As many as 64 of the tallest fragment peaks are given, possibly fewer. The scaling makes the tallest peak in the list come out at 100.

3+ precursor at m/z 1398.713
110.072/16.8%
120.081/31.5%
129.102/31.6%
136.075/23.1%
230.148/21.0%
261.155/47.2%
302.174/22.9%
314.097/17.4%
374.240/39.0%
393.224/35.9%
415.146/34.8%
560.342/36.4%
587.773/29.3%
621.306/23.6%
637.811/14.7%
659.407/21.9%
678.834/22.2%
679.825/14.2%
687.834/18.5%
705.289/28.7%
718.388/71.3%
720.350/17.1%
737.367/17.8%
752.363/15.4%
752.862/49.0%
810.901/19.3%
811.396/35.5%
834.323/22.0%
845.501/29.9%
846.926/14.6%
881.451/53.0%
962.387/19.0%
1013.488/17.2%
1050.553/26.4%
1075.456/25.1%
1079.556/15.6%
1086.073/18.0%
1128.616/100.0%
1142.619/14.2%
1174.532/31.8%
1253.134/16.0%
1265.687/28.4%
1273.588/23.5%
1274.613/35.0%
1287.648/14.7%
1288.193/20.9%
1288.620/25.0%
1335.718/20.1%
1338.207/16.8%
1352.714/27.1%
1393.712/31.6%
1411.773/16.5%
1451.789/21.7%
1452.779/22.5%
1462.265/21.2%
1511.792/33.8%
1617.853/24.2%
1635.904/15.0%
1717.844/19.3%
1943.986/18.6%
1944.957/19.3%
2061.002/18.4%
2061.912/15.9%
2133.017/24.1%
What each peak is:
- y2 +NK, 261.16
- y3 +L, 374.24
- y5 +SV, 560.34
- y6 +V, 659.41
- y8 +SV, 845.50
- y11 +PAD, 1128.62
- y12 +H, 1265.69
- y13 +S, 1352.71
- y14 +V, 1451.79
- y16 +AI, 1635.90
- y25²⁺, 1287.65
- b6, 705.29
- b7 +E, 834.32
- b8 +Q, 962.39
- b9 +L, 1075.46
- b10 +V, 1174.53
- b10²⁺, 587.77
- b11 +V, 1273.59
- b12²⁺ +T, 687.83
- b14²⁺ +FV, 810.90
- y1-H2O, 129.10
- y28-NH3²⁺, 1452.78
- b12-H2O²⁺, 678.83
- b13-H2O²⁺, 752.36
- b13-NH3²⁺, 752.86
- internal-TK, 230.15
- H immonium, 110.07
- F immonium, 120.08
- Y immonium, 136.08
- b14²⁺ M+1, 811.40
Assignment: S[Formyl]EC[Carbamidomethyl]TKAEQLVVTFVAGYIAGVFC[Carbamidomethyl]AIVSHPADSVVSVLNK - 15% or SEC[Carbamidomethyl]T[Formyl]KAEQLVVTFVAGYIAGVFC[Carbamidomethyl]AIVSHPADSVVSVLNK - 10% or SEC[Carbamidomethyl]TK[Formyl]AEQLVVTFVAGYIAGVFC[Carbamidomethyl]AIVSHPADSVVSVLNK - 5%
Same sequence; the site is what is uncertain.
Precursor neutral mass: 4193.117 Da

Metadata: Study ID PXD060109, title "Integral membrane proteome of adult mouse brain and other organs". The sample was sourced from Mus musculus. Conditions of this sample: genotype: wild type; material: heart; extract: integral membrane fraction (carbonate-extracted); time: adult. Peptides were generated by digestion with trypsin.